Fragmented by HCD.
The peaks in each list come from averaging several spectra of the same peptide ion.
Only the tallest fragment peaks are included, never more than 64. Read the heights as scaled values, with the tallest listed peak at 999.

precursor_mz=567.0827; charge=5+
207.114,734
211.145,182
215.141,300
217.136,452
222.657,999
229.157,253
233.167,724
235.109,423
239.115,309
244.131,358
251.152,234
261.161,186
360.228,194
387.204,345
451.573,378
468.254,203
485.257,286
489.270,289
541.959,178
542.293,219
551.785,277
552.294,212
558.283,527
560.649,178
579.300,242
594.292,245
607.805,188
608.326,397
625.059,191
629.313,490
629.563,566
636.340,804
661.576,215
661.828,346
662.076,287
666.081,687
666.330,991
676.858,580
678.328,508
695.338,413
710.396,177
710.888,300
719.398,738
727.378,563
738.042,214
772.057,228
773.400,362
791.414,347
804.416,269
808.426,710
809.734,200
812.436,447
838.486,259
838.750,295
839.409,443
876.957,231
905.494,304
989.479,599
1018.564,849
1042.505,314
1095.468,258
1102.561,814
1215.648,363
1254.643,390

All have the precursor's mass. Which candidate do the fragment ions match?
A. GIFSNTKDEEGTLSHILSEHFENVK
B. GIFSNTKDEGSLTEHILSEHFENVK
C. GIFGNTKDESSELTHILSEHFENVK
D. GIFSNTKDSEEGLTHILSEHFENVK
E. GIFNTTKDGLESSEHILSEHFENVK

GIFSNTKDSEEGLTHILSEHFENVK, option D. The b and y ions that match come to 17 for A, 17 for B, 15 for C, 22 for D and 13 for E.

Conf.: 0.99
Fragment assignments: 1102.56 (y9), 636.34 (y5), 989.48 (y8), 676.86 (y11++), 727.38 (y12++), 812.44 (y14++), 695.34 (y18+++), 608.33 (y10++), 451.57 (y11+++), 1215.65 (y10), 773.40 (y6), 387.20 (y6++), 1042.51 (y18++), 838.75 (y22+++), 489.27 (y4), 485.26 (y12+++), 551.79 (y9++), 229.16 (y2-NH3), 876.96 (y15++), 542.29 (y14+++ isotope), 738.04 (y19+++), 552.29 (y9++ isotope), 809.73 (y21+++), 360.23 (y3), 541.96 (y14+++)